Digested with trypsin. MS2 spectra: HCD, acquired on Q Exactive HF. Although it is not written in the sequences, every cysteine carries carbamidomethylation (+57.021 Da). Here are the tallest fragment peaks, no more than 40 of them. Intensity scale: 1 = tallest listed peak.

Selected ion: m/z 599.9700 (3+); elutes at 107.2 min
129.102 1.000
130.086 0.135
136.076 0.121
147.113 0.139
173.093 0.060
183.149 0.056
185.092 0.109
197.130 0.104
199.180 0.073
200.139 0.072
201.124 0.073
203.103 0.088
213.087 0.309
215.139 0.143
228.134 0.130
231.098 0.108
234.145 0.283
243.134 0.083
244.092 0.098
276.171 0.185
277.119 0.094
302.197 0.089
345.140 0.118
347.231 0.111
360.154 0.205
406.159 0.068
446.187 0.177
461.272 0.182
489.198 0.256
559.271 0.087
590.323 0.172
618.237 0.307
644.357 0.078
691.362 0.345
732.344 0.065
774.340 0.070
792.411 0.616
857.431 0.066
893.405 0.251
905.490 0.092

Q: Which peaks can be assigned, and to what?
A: 147.113 -> y1 +K | 234.145 -> y2 +S | 347.231 -> y3 +I | 461.272 -> y4 +N | 691.362 -> y6 +TE | 792.411 -> y7 +T | 905.490 -> y8 +I | 276.171 -> b2 +FK | 893.405 -> b7 | 129.102 -> y1-18 | 130.086 -> y1-17 | 345.140 -> internal TEN | 360.154 -> internal PDF | 406.159 -> internal FEE | 446.187 -> internal TTEN | 489.198 -> internal PDFE | 618.237 -> internal PDFEE

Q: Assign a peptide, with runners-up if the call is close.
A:
  FKPDFEEITTENISK, 99%

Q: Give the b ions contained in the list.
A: b2 and b7.

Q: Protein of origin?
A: Protein disulfide-isomerase 2 (pdi-2, Q17770, Caenorhabditis elegans), residues 323 to 337.